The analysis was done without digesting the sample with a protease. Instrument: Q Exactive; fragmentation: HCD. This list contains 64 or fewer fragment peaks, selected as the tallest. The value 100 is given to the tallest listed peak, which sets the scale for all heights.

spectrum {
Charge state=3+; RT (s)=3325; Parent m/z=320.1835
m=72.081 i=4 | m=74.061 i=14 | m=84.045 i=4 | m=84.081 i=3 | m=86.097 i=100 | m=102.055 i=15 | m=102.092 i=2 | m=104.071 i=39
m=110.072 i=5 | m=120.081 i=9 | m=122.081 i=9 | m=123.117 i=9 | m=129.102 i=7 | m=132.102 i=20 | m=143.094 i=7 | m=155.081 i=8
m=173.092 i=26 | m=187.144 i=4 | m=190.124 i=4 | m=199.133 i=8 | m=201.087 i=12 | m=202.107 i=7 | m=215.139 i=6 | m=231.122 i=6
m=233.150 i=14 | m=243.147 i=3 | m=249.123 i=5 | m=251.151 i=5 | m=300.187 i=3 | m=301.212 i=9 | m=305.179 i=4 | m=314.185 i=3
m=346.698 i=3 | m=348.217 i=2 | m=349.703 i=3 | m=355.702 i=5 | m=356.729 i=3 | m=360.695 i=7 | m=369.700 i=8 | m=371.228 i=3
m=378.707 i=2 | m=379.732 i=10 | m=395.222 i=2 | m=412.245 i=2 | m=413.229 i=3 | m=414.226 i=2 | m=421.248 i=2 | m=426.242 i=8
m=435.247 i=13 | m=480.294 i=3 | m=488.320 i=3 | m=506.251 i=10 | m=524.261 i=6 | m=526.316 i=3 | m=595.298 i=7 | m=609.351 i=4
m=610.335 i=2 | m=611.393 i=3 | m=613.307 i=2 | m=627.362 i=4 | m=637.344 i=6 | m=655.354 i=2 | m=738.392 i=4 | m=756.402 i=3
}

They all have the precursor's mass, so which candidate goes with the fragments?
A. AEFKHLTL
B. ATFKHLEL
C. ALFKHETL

Answer: A

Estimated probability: 99%
Peak labels: imm(T) at 74.061 | imm(E-H2O) at 84.045 | imm(K-NH3) at 84.081 | imm(L/I) at 86.097 | imm(E) at 102.055 | imm(H) at 110.072 | imm(F) at 120.081 | y1 at 132.102 | a2 at 173.092 | b2 at 201.087 | y2-H2O at 215.139 | y2 at 233.150 | int(HL) at 251.151 | y6^2+ at 379.732 | int(FKH) at 413.229 | b7^2+ at 414.226 | y7-H2O^2+ at 435.247 | int(KHLT) at 480.294 | int(FKHL) at 526.316 | b5-H2O at 595.298 | y5 at 611.393 | b5 at 613.307